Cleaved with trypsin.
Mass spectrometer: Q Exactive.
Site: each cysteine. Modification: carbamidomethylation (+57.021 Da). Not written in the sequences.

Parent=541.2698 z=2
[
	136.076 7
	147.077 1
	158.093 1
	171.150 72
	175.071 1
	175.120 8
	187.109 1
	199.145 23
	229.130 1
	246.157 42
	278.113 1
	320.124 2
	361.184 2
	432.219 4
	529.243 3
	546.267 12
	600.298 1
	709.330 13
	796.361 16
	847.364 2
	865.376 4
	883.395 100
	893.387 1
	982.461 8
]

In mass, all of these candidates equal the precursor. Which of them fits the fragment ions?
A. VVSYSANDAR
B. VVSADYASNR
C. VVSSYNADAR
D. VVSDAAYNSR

C, namely VVSSYNADAR.

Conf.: high
Fragment ions: y1 (175.120); y2 (246.157); y3 (361.184); y4 (432.219); y5 (546.267); y6 (709.330); y7 (796.361); y8 (883.395); y9 (982.461); b2 (199.145); y1-NH3 (158.093); y2-NH3 (229.130); y5-NH3 (529.243); y8-H2O (865.376); a2 (171.150); internal SS-CO (147.077); internal SS (175.071); internal VS (187.109); internal YN (278.113); immonium Y (136.076)